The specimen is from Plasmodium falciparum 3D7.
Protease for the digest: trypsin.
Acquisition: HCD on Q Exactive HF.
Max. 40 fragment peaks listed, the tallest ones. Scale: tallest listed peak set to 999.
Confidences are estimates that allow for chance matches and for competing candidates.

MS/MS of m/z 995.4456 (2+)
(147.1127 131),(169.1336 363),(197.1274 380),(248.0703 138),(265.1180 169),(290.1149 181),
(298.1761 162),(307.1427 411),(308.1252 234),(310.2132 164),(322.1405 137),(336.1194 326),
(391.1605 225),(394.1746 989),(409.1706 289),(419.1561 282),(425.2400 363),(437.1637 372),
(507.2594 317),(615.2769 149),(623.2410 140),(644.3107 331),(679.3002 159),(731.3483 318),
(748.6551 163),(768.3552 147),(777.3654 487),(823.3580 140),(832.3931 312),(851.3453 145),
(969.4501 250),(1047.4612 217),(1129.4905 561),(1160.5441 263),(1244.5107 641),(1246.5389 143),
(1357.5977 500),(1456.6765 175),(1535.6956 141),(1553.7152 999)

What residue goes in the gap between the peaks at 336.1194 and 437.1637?
The gap comes to 101.0443. The residue that fits is threonine (T), residue mass 101.0477.

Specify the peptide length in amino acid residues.
Residues: 17.

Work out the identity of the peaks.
{"1553.7152": "y_13", "394.1746": "y_3", "1244.5107": "y_10", "1129.4905": "y_9", "1357.5977": "y_11", "777.3654": "y_13^2", "307.1427": "y_2", "197.1274": "PV internal", "437.1637": "b_4", "169.1336": "PV-CO internal", "425.2400": "PVLD internal", "644.3107": "y_5", "336.1194": "b_3", "731.3483": "y_6", "507.2594": "y_4", "832.3931": "y_7", "409.1706": "a_4", "419.1561": "b_4-H2O", "969.4501": "y_8", "308.1252": "a_3", "290.1149": "y_2-NH3", "1456.6765": "y_12", "265.1180": "YT internal", "310.2132": "PVL internal", "298.1761": "TPV internal", "679.3002": "y_11^2", "615.2769": "b_6-H2O", "768.3552": "y_13-H2O^2", "1535.6956": "y_13-H2O", "248.0703": "SC[+57.0215] internal", "322.1405": "GYT internal", "147.1127": "y_1"}

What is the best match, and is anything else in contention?
* N[+0.9840]GYTPVLDC[+57.0215]HTSHISC[+57.0215]K: probable, 95%